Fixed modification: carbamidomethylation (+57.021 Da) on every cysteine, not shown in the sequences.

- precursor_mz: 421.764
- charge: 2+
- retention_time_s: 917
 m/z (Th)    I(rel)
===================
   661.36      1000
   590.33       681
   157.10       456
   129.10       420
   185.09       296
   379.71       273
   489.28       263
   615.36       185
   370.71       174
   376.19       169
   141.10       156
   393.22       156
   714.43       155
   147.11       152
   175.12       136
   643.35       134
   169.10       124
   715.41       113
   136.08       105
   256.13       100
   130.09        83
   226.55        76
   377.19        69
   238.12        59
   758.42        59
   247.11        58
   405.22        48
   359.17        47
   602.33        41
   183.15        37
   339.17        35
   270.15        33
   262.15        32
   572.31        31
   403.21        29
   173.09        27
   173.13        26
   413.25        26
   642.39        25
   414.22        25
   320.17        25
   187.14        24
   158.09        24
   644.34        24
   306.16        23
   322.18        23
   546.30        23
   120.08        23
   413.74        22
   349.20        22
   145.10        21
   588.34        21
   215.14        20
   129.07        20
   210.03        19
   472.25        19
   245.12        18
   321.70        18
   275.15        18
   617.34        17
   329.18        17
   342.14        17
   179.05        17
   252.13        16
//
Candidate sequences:
- KVGNGVIR (prob. 0.60)
Neutral mass: 841.513 Da
Fragment matches: {"y1-NH3": 158.09, "y1": 175.12, "y7-NH3(2+)": 349.20, "prec-NH3(2+)": 413.25, "y6": 615.36, "y7": 714.43}

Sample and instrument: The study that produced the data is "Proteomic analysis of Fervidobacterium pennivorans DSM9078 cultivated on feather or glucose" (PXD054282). The sample was taken from Fervidobacterium pennivorans DSM 9078. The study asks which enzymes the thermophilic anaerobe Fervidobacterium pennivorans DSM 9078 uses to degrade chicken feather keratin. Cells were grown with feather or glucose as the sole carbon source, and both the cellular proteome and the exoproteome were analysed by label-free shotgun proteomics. Experimental condition: strain: DSM 9078; genome: CP003260. Digestion of the proteins employed trypsin. The measurements were made on Orbitrap Exploris 480.